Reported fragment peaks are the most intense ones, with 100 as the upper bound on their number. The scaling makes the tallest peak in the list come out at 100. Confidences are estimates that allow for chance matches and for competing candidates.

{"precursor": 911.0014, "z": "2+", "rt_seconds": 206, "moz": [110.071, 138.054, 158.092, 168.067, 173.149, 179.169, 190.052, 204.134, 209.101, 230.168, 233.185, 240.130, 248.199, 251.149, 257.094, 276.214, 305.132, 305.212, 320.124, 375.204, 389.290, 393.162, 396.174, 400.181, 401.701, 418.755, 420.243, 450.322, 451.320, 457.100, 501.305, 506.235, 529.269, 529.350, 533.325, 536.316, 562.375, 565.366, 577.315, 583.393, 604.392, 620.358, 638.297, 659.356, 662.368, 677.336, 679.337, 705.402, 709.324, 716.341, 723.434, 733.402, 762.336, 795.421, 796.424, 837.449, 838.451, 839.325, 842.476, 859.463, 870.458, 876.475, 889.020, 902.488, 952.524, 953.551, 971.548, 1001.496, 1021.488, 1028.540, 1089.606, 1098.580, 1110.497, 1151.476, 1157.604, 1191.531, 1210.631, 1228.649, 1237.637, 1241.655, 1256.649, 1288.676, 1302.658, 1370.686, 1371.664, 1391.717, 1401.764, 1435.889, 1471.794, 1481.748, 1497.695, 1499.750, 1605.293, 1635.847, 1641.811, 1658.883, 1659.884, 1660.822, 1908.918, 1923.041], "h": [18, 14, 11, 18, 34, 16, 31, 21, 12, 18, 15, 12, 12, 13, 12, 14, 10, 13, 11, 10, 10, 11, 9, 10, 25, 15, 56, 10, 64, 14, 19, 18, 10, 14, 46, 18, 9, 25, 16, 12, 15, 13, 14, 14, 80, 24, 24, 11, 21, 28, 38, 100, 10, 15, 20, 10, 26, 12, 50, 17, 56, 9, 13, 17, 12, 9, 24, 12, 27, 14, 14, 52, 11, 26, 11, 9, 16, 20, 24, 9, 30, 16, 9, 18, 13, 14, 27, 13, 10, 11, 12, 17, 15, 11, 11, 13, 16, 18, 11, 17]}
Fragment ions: 733.402 (b4) | 662.368 (b3) | 451.320 (y1) | 420.243 (b1) | 870.458 (b5) | 1098.580 (b7) | 533.325 (b2) | 723.434 (y4) | 1256.649 (b9) | 1401.764 (y10) | 838.451 (y5) | 565.366 (y2) | 677.336 (b10-NH3(2+)) | 1228.649 (a9) | 110.071 (imm H) | 1370.686 (b10) | 902.488 (prec-NH3(2+)) | 1288.676 (y9) | 305.212 (cleaved tag)
Hits:
  [TMTpro]-DLEAHIDSANK[TMTpro] (99%)
Mods: a TMTpro tag on the N-terminus and a TMTpro tag on K11 | Molecular formula: C66[13C]14H131N17[15N]4O26 | Calculated monoisotopic mass: 1819.9925 Da | Explained intensity: 37% | Bond coverage: 9 of 10 | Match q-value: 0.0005 | Organism: Homo sapiens | Stretches of unproven order: S8-A9

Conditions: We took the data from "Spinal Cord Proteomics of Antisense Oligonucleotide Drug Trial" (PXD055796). Species sampled: Homo sapiens. The protease here was trypsin. Instrument: Orbitrap Astral (fragmentation by HCD).